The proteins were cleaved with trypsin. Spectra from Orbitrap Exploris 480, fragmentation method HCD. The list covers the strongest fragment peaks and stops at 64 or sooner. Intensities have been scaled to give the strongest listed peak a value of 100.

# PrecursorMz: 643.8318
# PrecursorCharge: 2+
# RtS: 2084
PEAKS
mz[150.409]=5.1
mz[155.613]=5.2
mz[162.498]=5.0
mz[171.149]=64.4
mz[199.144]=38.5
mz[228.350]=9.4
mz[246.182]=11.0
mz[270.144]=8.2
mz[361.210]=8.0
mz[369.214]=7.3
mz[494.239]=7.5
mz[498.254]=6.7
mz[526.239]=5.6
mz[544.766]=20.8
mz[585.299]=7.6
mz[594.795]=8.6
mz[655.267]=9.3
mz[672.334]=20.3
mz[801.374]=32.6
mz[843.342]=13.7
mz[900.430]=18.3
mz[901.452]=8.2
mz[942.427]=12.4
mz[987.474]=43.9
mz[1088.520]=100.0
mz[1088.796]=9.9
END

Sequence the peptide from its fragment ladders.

The precursor sits at m/z 643.8318 with charge 2+, so the neutral mass is 1285.649 Da.

The y ladder begins at 19.018 (water plus a proton) and is read from the C-terminus:
y2 246.182: +227.164 = a gap that could be K + V
y3 361.210: +115.028 = D
y5 585.299: +224.089 = a gap that could be H + S
y6 672.334: +87.035 = S
y7 801.374: +129.040 = E
y8 900.430: +99.056 = V
y9 987.474: +87.044 = S
y10 1088.520: +101.046 = T
MH+ minus the last y ion: 198.14 = a mass that would fit V + V

These steps get as far as [198.14 Da]TSVES[224.089 Da]D[227.164 Da], leaving the gaps open.

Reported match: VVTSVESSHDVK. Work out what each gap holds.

- VV: calculated 198.137, observed 198.14
- SH: calculated 224.091, observed 224.089
- VK: calculated 227.163, observed 227.164
Total: 1285.651 Da calculated, 1285.649 Da from the precursor.

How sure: 99%
Matched peaks:
1088.520 → y10
171.149 → a2
987.474 → y9
199.144 → b2
801.374 → y7
544.766 → y10(2+)
672.334 → y6
900.430 → y8
246.182 → y2
361.210 → y3
585.299 → y5
494.239 → y9(2+)
369.214 → b4-18